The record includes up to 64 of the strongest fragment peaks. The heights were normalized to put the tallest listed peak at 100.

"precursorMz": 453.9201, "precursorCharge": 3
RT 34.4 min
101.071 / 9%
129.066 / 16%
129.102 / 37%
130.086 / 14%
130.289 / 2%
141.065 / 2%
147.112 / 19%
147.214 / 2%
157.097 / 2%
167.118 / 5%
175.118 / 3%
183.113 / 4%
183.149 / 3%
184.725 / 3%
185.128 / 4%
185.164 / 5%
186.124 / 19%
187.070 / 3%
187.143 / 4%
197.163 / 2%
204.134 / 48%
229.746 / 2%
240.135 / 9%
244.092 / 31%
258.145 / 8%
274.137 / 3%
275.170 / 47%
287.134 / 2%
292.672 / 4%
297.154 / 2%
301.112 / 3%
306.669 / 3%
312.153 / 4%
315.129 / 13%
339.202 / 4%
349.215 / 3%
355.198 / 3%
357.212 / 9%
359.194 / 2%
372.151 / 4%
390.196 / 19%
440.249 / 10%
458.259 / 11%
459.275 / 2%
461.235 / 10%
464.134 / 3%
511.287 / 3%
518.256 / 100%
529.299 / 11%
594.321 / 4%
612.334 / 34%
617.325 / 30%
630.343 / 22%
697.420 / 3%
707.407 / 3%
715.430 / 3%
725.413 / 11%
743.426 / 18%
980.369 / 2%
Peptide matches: {"KEVTATLVGADAGK": 0.99}
Calculated mass: 1358.7405 Da; Precursor error: -1.5 ppm; Share of listed intensity explained: 87%; Cleavage: one end was not made by the enzyme
Ion assignments: 101.071 is int. GA-CO, 129.066 is int. GA, 129.102 is y1-H2O, 130.086 is y1-NH3, 147.112 is y1, 157.097 is int. VG, 186.124 is y2-H2O, 187.070 is int. AD, 204.134 is y2, 240.135 is b2-H2O, 244.092 is int. GAD, 258.145 is b2, 274.137 is int. TAT, 275.170 is y3, 306.669 is b6-H2O++, 315.129 is int. GADA, 339.202 is b3-H2O, 357.212 is b3, 390.196 is y4, 440.249 is b4-H2O, 458.259 is b4, 461.235 is y5, 511.287 is b5-H2O, 518.256 is y6, 529.299 is b5, 612.334 is b6-H2O, 617.325 is y7, 630.343 is b6, 715.430 is a7, 725.413 is b7-H2O, 743.426 is b7

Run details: The material is from Phormidium rubidum A09DM. Purified phycocyanin from the cyanobacterium Phormidium rubidum was analysed by bottom-up proteomics to determine its protein sequence and support a high-resolution X-ray crystal structure. A single run of the digested purified protein is deposited. Sample conditions: strain: A09DM; material: purified phycocyanin; extract: Trypsin/Lys-C digest. Enzyme used for proteolysis: trypsin. Measurements were performed with Q Exactive as the instrument.